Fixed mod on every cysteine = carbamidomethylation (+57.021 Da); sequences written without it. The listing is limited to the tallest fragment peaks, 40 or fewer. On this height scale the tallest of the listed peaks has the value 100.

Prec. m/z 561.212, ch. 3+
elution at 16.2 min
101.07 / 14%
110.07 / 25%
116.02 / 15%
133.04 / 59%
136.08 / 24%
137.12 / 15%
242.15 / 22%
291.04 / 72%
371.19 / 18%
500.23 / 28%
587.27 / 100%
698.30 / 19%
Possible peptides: {"YGHSDCCSQSEEGR(+10)": "90%"}
PTMs: a heavy SILAC label on R14; Molecular formula: C57[13C]6H94N18[15N]4O28S2; Cleavages seen: 4 of 13; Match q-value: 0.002; Residues the ladder does not order: Y1-Q9, G13-R14
Labelled peaks: 101.07 immonium Q; 110.07 immonium H; 133.04 immonium C(cam); 136.08 immonium Y; 242.15 y2; 371.19 y3; 500.23 y4; 587.27 y5; 698.30 y6-NH3

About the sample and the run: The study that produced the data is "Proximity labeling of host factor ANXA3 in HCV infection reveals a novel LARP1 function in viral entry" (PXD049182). Experimental condition: organism: Homo sapiens; hepatitis C virus; strain: Huh7.5; material: cell lysate streptavidin pull-down; extract: biotinylated proteins, streptavidin enrichment, in-gel trypsin digest. The proteins underwent trypsin digestion. The peptide ions were fragmented by HCD; the mass spectrometer was Q Exactive.